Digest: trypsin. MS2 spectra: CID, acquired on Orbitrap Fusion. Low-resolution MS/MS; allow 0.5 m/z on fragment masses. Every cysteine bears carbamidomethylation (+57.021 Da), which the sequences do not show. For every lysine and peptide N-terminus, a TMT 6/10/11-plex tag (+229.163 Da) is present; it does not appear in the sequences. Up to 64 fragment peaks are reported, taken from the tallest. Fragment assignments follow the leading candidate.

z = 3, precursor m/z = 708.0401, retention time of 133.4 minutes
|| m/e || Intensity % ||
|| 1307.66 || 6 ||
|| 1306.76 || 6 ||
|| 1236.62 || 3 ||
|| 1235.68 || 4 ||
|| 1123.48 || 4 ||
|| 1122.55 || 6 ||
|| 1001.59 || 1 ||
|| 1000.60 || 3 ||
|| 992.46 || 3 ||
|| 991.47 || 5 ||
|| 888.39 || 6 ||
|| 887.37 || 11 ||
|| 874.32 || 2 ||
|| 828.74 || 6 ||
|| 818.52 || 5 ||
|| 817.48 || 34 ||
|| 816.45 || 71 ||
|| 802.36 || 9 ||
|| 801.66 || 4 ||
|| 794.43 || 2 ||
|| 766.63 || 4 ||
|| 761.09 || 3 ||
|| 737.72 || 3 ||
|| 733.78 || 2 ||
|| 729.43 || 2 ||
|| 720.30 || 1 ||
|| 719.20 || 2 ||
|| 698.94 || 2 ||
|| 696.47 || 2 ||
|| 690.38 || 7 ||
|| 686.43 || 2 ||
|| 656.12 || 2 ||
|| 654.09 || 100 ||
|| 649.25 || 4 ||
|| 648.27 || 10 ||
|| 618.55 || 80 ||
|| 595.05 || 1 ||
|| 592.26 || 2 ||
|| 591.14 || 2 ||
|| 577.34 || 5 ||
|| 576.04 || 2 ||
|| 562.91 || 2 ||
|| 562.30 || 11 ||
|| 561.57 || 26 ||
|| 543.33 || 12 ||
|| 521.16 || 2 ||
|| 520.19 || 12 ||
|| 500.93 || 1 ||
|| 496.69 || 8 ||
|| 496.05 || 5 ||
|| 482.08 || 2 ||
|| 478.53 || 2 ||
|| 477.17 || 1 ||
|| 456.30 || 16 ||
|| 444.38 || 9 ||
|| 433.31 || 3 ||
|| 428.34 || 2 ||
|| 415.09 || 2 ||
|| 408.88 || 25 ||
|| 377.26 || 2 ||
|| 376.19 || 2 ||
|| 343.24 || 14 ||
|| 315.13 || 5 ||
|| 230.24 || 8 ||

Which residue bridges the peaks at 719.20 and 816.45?
Observed 97.25, residue mass 97.05, matched to proline (P).

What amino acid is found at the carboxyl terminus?
R (arginine).

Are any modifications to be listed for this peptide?
Modifications to report: none.

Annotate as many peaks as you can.
y(4)+	520.19
y(5)+ +A	591.14
y(6)+ +G	648.27
y(7)+ +A	719.20
y(8)+ +P	816.45
y(8)++	408.88
y(9)+ +A	887.37
y(9)++	444.38
y(10)+ +I	1000.60
b(1)+ +L	343.24
b(6)+	991.47
b(6)++	496.69
b(7)+ +M	1122.55
b(8)+ +I	1235.68
b(8)++	618.55
b(9)+ +A	1306.76
b(9)++	654.09
b(12)++ +PAG	766.63
b(13)++ +A	802.36
a(1)+	315.13
a(3)+	543.33
y(4)+ isotope	521.16
y(6)+ isotope	649.25
y(8)+ isotope	817.48
y(9)+ isotope	888.39
b(6)+ isotope	992.46
y(10)+ isotope	1001.59
b(7)+ isotope	1123.48
b(8)+ isotope	1236.62
b(9)+ isotope	1307.66

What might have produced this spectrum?
LPMQEYMIAPAGAPTFR
Chance of being right: 99%